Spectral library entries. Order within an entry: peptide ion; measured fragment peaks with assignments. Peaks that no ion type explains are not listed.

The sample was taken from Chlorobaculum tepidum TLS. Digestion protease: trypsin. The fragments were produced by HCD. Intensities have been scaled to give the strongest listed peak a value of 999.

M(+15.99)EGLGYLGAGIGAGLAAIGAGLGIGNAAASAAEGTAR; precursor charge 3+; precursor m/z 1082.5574
BEGIN PEAKS
> 242.149 74 internal LGA
> 246.156 77 y2
> 277.085 105 b2
> 299.171 71 internal LGAG
> 334.106 97 b3
> 404.225 287 y4
> 533.268 78 y5
> 604.305 125 y6
> 667.274 78 b6
> 675.342 141 y7
> 762.372 372 y8
> 780.357 88 b7
> 833.411 367 y9
> 904.447 426 y10
> 908.421 96 b9
> 965.435 123 b10
> 975.485 211 y11
> 1060.518 70 b11-18
> 1078.521 131 b11
> 1089.526 332 y12
> 1129.527 101 y13-17
> 1146.549 999 y13
> 1259.633 248 y14
> 1263.601 375 b14
> 1299.630 89 y15-17
> 1316.654 769 y15
> 1376.693 82 b15
> 1429.732 103 y16
> 1486.761 254 y17
> 1518.755 114 b17
> 1557.794 73 y18
> 1614.819 295 y19
END PEAKS
Match probability: 99%

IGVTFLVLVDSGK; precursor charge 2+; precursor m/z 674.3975
BEGIN PEAKS
> 185.165 116 internal LV-28
> 201.123 153 internal VT
> 204.134 110 y2
> 213.160 158 internal LV
> 221.128 214 internal TF-28
> 233.165 126 internal FL-28
> 240.134 148 internal GVT-18
> 249.123 220 internal TF
> 258.145 259 internal GVT
> 261.160 185 internal FL
> 270.181 217 b3
> 273.159 68 y3-18
> 291.166 437 y3
> 353.218 164 b4-18
> 360.228 134 internal FLV
> 362.208 235 internal TFL
> 371.229 92 b4
> 388.183 70 y4-18
> 406.193 558 y4
> 461.276 205 internal VTFL
> 473.312 68 internal FLVL
> 490.303 68 a5
> 500.288 108 b5-18
> 505.262 511 y5
> 518.297 122 b5
> 618.346 784 y6
> 631.382 85 b6
> 717.414 999 y7
> 830.497 768 y8
> 977.565 718 y9
> 1060.600 79 y10-18
> 1078.613 925 y10
> 1234.702 391 y12
END PEAKS
Match probability: 99%

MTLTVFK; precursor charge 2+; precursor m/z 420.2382
BEGIN PEAKS
> 187.144 199 internal TL-28
> 197.128 161 internal TL-18
> 201.123 132 internal TV
> 205.101 422 a2
> 215.085 138 b2-18
> 215.139 230 internal TL
> 233.095 151 b2
> 276.171 141 y2-18
> 277.155 32 y2-17
> 294.181 999 y2
> 296.197 222 internal LTV-18
> 298.176 320 internal TLT-18
> 314.207 33 internal LTV
> 316.187 205 internal TLT
> 328.169 35 b3-18
> 348.193 38 internal TVF
> 393.250 241 y3
> 415.256 36 internal TLTV
> 494.298 302 y4
> 589.371 43 y5-18
> 607.382 305 y5
> 690.418 42 y6-18
> 708.429 398 y6
END PEAKS
Match probability: 99%

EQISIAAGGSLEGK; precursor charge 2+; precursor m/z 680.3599
BEGIN PEAKS
> 201.123 140 internal IS
> 204.134 179 y2
> 240.098 514 b2-18
> 241.082 156 b2-17
> 258.108 542 b2
> 315.167 121 y3-18
> 333.176 116 y3
> 353.182 167 b3-18
> 440.214 200 b4-18
> 590.315 125 y6
> 647.336 373 y7
> 718.372 430 y8
> 771.399 999 y9-18
> 789.409 804 y9
> 902.491 157 y10
> 989.525 478 y11
> 1102.610 236 y12
END PEAKS
Match probability: 99%

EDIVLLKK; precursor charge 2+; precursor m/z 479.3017
BEGIN PEAKS
> 217.082 194 a2
> 227.066 367 b2-18
> 245.077 529 b2
> 275.208 705 y2
> 326.244 224 internal IVL
> 340.151 185 b3-18
> 358.161 204 b3
> 388.292 434 y3
> 439.218 373 b4-18
> 470.297 392 precursor-18(2+)
> 501.375 999 y4
> 600.444 892 y5
> 713.530 358 y6
END PEAKS
Match probability: 99%